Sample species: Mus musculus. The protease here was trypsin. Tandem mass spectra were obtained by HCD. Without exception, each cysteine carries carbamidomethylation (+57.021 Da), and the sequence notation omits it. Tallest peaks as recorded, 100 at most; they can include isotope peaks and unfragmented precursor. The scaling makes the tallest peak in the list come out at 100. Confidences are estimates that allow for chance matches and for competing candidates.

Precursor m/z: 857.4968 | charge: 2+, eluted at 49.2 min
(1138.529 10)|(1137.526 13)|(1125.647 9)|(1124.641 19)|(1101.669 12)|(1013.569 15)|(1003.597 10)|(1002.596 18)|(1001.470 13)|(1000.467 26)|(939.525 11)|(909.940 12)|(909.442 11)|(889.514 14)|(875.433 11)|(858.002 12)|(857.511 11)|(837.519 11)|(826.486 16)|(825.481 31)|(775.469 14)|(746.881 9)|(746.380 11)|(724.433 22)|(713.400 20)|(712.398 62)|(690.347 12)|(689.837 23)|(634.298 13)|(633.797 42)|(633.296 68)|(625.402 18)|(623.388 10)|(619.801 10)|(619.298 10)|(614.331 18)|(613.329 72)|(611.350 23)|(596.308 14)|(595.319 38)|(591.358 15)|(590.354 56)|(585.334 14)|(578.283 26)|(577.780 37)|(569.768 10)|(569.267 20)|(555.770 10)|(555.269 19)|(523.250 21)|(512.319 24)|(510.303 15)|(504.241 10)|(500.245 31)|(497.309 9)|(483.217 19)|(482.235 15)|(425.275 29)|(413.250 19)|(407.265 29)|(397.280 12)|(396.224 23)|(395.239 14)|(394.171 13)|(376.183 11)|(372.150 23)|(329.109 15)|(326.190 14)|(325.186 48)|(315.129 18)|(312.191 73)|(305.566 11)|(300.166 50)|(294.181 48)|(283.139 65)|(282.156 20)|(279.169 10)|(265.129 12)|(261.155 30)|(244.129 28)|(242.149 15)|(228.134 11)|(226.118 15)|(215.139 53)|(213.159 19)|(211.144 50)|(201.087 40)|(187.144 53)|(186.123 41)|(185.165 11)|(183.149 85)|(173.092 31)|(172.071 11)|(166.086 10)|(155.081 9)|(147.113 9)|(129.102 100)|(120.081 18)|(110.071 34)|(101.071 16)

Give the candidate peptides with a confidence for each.
AENGKLVINGKPITIF
Probability correct: 0.99

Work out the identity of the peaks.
[(166.086, "y1"), (279.169, "y2"), (590.354, "y5"), (775.469, "y7"), (889.514, "y8"), (1002.596, "y9"), (1101.669, "y10"), (201.087, "b2"), (315.129, "b3"), (372.150, "b4"), (500.245, "b5"), (613.329, "b6"), (712.398, "b7"), (825.481, "b8"), (939.525, "b9"), (1124.641, "b11"), (611.350, "b12 2+"), (482.235, "b5-H2O"), (483.217, "b5-NH3"), (595.319, "b6-H2O"), (596.308, "b6-NH3"), (173.092, "a2"), (585.334, "a6"), (294.181, "internal PIT-H2O"), (300.166, "internal NGK"), (312.191, "internal PIT"), (413.250, "internal NGKL"), (425.275, "internal PITI"), (120.081, "immonium F"), (591.358, "y5 13C"), (614.331, "b6 13C"), (713.400, "b7 13C"), (826.486, "b8 13C"), (1003.597, "y9 13C"), (1125.647, "b11 13C")]